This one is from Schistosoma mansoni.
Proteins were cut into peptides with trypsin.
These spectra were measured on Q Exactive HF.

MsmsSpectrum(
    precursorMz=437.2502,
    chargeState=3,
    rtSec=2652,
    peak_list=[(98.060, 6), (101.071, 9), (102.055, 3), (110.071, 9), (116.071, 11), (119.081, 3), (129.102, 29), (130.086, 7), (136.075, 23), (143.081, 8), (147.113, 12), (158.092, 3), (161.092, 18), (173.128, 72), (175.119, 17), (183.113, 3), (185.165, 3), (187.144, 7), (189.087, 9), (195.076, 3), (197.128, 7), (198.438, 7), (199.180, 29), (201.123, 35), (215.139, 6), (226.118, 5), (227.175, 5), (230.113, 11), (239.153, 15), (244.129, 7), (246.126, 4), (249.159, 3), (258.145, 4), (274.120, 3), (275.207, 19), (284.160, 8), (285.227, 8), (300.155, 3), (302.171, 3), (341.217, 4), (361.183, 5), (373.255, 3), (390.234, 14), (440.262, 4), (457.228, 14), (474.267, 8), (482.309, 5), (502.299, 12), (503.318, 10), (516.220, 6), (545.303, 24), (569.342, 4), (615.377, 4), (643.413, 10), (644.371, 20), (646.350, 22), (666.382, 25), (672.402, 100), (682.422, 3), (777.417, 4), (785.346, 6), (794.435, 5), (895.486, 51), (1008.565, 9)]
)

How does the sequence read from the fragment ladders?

The precursor is at m/z 437.2502, its charge is 3+, and its neutral mass is 1308.729 Da.

From the C-terminus, the y series, with water plus one proton (19.018) as its origin:
y1 147.113: +128.095 = K
y2 275.207: +128.094 = K
y3 390.234: +115.027 = D
y4 503.318: +113.084 = L/I
y5 666.382: +163.064 = Y
y6 794.435: +128.053 = Q
y7 895.486: +101.051 = T
y8 1008.565: +113.079 = L/I
Step from the last y ion to MH+: 301.17 = a gap, not read here

We read the b series from the N-terminus, starting from a proton (1.007):
b2 189.087: +188.080 = a gap (could be G + M, or S + T, in either order)
b3 302.171: +113.084 = L/I

Putting the steps together: <gap 188.080>LLTQYLDKK. This is not a full sequence. I and L are not distinguished.

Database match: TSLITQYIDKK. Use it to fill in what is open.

The gap of 188.080 is TS, calculated 188.080.
The whole peptide comes to 1308.729 Da, against 1308.729 measured.

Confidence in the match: very high
Peaks accounted for: 101.071 = imm(Q) | 129.102 = y1-H2O | 130.086 = y1-NH3 | 136.075 = imm(Y) | 147.113 = y1 | 161.092 = a2 | 189.087 = b2 | 275.207 = y2 | 284.160 = b3-H2O | 302.171 = b3 | 390.234 = y3 | 503.318 = y4 | 666.382 = y5 | 777.417 = y6-NH3 | 794.435 = y6 | 895.486 = y7 | 1008.565 = y8
Further peaks fit a co-eluting peptide: DLVALGER, charge 2, m/z 436.75; its peaks: 175.119 = y1 | 361.183 = y3 | 474.267 = y4 | 545.303 = y5 | 644.371 = y6